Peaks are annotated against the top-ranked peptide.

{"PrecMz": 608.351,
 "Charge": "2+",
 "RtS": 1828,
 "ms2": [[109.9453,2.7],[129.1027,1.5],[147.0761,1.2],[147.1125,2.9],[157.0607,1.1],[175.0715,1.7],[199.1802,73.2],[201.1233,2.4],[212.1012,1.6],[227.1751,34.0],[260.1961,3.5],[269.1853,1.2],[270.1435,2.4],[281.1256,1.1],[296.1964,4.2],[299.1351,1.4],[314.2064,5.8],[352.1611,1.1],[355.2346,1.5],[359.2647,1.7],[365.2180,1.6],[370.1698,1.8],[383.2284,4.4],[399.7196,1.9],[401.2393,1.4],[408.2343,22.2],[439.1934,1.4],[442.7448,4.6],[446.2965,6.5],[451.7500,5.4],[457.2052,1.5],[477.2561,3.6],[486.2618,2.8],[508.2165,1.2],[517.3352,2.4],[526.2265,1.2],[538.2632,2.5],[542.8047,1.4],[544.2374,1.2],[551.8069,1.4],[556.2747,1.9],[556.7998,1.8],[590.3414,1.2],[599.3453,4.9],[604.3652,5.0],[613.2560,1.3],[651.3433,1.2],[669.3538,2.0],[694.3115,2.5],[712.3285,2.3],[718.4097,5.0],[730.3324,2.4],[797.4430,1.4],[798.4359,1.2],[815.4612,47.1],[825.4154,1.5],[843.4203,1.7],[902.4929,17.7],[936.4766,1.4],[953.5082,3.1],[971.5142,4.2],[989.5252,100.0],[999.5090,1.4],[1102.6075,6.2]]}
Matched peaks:
989.5252  y10+
199.1802  a2+
815.4612  y8+
227.1751  b2+
408.2343  y8++
902.4929  y9+
446.2965  y4+
1102.6075  y11+
314.2064  b3+
451.7500  y9++
604.3652  y6+
718.4097  y7+
599.3453  prec-H2O++
442.7448  y9-H2O++
383.2284  b4-H2O+
296.1964  b3-H2O+
971.5142  y10-H2O+
260.1961  y2+
147.1125  y1+
486.2618  y10-H2O++
517.3352  y5+
201.1233  LS internal
399.7196  y8-NH3++
556.2747  PNSASV internal
370.1698  PNSA internal
175.0715  SS internal
359.2647  y3+
212.1012  PN internal
129.1027  y1-H2O+
457.2052  PNSAS internal
551.8069  y11++
542.8047  y11-H2O++
797.4430  y8-H2O+
299.1351  SPN internal
401.2393  b4+
147.0761  SS-CO internal
798.4359  y8-NH3+
281.1256  SPN-H2O internal
157.0607  SS-H2O internal
Top hit: LLSSPNSASVLK
Conf.: near certain
Also possible: nothing close
Mods: none
Elemental formula: C53H94N14O18
Precursor neutral mass: 1214.687 Da

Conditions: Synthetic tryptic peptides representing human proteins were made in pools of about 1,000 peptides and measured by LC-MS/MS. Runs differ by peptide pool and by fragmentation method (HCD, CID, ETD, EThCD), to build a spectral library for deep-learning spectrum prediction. Conditions of this sample: run type: standard; material: synthetic tryptic peptide pool. Setup: Orbitrap Fusion ETD, HCD. Sample: chemically synthesised peptides.